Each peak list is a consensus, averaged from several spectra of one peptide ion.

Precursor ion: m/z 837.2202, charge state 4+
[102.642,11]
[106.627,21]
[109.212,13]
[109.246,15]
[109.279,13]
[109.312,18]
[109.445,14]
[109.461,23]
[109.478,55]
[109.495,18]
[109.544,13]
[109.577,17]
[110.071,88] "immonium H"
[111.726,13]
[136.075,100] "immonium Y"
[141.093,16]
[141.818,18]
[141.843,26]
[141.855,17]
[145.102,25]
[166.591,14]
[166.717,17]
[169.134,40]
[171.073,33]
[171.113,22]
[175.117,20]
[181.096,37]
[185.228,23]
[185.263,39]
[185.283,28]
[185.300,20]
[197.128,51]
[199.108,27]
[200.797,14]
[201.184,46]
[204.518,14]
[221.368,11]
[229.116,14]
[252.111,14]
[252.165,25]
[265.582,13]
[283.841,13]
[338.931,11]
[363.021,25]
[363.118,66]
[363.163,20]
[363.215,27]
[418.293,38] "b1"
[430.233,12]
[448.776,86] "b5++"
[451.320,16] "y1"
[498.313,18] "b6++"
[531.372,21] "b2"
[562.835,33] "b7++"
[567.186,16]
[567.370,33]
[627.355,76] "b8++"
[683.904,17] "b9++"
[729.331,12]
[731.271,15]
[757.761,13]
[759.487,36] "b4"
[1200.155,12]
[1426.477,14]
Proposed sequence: [iTRAQ8plex]-LLIDHVEELLPVIYTPTVGEAC[Carbamidomethyl]QK[iTRAQ8plex] (high)
Modifications: an iTRAQ 8-plex tag on the N-terminus, carbamidomethylation on C22 and an iTRAQ 8-plex tag on K24
Formula: C138[13C]14H249N35[15N]2O44S
Backbone bonds with an ion: 9 of 23

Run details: The analysed material came from Arabidopsis thaliana. Fragmentation was done with HCD.